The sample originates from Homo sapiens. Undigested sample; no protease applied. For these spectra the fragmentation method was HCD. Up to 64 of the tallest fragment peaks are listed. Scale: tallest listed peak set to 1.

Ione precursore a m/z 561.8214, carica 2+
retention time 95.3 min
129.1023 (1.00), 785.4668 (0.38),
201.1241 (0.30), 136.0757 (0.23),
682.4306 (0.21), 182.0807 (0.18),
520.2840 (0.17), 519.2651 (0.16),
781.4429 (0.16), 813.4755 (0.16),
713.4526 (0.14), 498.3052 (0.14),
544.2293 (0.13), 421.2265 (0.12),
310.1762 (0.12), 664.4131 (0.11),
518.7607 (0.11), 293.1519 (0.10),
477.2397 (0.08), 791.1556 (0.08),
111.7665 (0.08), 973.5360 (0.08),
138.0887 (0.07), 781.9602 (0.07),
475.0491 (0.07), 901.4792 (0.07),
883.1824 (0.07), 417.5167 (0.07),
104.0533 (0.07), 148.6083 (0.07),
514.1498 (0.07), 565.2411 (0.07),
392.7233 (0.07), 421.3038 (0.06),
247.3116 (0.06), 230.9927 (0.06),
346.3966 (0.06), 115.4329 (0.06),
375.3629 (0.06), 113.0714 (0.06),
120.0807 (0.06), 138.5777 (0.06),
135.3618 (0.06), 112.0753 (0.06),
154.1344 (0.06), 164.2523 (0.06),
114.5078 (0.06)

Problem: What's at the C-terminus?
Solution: Tyrosine, symbol Y.

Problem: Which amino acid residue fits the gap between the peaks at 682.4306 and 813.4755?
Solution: The step is 131.0449; methionine (M) has residue mass 131.0405 and matches it.

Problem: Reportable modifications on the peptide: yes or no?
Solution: No, none to report.

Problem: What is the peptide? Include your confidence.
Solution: EVLRLAMKY [very strong]

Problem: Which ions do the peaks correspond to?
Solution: 201.1241 -> a2 | 136.0757 -> imm(Y) | 682.4306 -> b6 | 182.0807 -> y1 | 781.4429 -> y6 | 813.4755 -> b7 | 498.3052 -> b4 | 310.1762 -> y2 | 664.4131 -> b6-18 | 293.1519 -> y2-17 | 104.0533 -> imm(M)